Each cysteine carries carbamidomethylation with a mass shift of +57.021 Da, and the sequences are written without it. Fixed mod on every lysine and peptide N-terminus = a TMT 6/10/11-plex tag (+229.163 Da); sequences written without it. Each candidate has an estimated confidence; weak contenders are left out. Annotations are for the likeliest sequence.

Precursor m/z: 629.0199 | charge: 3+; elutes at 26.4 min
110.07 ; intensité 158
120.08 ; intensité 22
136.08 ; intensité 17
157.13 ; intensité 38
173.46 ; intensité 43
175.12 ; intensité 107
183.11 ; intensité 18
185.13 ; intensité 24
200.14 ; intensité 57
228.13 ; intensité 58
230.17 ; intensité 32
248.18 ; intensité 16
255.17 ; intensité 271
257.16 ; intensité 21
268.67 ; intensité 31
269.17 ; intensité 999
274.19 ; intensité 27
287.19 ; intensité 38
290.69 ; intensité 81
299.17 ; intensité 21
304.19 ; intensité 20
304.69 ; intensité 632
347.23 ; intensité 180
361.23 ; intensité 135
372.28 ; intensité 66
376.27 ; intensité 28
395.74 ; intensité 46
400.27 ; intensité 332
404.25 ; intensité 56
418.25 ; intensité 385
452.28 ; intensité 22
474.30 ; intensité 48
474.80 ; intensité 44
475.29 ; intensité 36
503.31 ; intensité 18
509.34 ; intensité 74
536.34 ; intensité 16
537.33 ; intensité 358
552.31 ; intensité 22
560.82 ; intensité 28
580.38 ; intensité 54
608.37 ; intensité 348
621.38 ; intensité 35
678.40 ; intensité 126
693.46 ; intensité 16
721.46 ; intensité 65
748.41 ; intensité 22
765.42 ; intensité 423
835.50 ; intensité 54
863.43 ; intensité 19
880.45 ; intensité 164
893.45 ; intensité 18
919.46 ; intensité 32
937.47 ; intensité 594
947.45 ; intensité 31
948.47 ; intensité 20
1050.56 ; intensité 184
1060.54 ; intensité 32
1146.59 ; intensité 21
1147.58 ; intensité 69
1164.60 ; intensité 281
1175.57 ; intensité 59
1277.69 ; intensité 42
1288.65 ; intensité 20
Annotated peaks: 269.17: b3 2+, 304.69: b4 2+, 937.47: y9, 765.42: y7, 418.25: b6 2+, 537.33: b3, 608.37: b4, 400.27: b2, 1164.60: y11, 1050.56: y10, 880.45: y8, 110.07: imm(H), 361.23: b5 2+, 678.40: y6, 175.12: y1, 509.34: a3, 1147.58: y11-NH3, 372.28: a2, 721.46: b5, 228.13: internal IN, 200.14: internal IN-CO, 580.38: a4, 835.50: b6, 474.30: y4, 474.80: b7 2+, 1277.69: y12, 287.19: b1, 157.13: internal AI-CO, 919.46: y9-H2O, 230.17: intact tag, 560.82: b9 2+, 274.19: y2, 185.13: internal AI, 120.08: imm(F), 552.31: b9-NH3 2+, 257.16: y2-NH3, 299.17: internal AIN, 1146.59: y11-H2O, 503.31: b8 2+, 693.46: a5
ID: GLHAINLGDSGFTVVR, probability 0.99
PTMs: only the fixed ones
Error: -2.2 ppm
Matched intensity: 85%
Cleavages seen: 13 of 15
Protein match: Probable protein phosphatase 2C 80 (At5g66720, Q9LVQ8)
Species: Arabidopsis thaliana
Observed mass: 1884.038 Da

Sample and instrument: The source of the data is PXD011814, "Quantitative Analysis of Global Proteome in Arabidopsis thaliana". The analysed material came from Arabidopsis thaliana. Conditions of this sample: material: seedling. Protease for the digest: trypsin. Spectra from Q Exactive, fragmentation method HCD.